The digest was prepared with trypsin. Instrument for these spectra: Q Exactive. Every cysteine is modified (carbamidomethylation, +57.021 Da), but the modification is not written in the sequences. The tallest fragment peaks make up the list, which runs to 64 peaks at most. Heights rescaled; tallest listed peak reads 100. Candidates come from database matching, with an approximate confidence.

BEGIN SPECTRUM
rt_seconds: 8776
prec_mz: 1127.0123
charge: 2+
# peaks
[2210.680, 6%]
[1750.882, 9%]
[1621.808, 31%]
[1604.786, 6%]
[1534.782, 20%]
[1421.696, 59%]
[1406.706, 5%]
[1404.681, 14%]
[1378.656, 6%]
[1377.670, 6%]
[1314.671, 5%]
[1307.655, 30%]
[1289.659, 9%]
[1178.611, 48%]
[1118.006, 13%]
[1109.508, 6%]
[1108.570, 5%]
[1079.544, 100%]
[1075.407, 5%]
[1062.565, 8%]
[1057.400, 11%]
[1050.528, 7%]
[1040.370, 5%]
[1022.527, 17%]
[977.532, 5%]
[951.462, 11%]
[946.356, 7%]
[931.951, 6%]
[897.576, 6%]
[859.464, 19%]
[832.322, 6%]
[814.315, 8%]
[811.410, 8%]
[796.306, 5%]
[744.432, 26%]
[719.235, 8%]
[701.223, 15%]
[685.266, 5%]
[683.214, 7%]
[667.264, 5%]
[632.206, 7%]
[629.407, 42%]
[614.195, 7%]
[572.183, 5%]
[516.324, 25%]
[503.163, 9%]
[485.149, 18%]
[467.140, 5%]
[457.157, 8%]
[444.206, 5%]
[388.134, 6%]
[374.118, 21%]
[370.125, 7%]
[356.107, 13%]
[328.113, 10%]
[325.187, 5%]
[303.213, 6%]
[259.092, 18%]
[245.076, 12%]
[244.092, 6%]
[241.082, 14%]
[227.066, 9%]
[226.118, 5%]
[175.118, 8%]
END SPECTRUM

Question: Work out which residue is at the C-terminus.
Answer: Lysine, written K.

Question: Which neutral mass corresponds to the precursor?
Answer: Evaluating 2 × (m/z − 1.00728) gives 2252.010 Da.

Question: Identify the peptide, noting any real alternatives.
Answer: EDEEESLNEVGYDDIGGVRK
Confidence in the match: secure

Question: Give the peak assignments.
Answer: 227.07 -> b2-H2O, 241.08 -> internal EE-H2O, 244.09 -> internal NE, 245.08 -> b2, 259.09 -> internal EE, 303.21 -> y2, 356.11 -> b3-H2O, 370.13 -> internal EEE-H2O, 374.12 -> b3, 388.13 -> internal EEE, 444.21 -> internal ESLN, 485.15 -> b4-H2O, 503.16 -> b4, 516.32 -> y5, 614.20 -> b5-H2O, 629.41 -> y6, 632.21 -> b5, 701.22 -> b6-H2O, 719.24 -> b6, 744.43 -> y7, 811.41 -> y15^2, 814.32 -> b7-H2O, 832.32 -> b7, 859.46 -> y8, 931.95 -> y17-NH3^2, 946.36 -> b8, 1022.53 -> y9, 1057.40 -> b9-H2O, 1075.41 -> b9, 1079.54 -> y10, 1118.01 -> precursor-H2O^2, 1178.61 -> y11, 1289.66 -> y12-H2O, 1307.66 -> y12, 1404.68 -> y13-NH3, 1421.70 -> y13, 1534.78 -> y14, 1604.79 -> y15-NH3, 1621.81 -> y15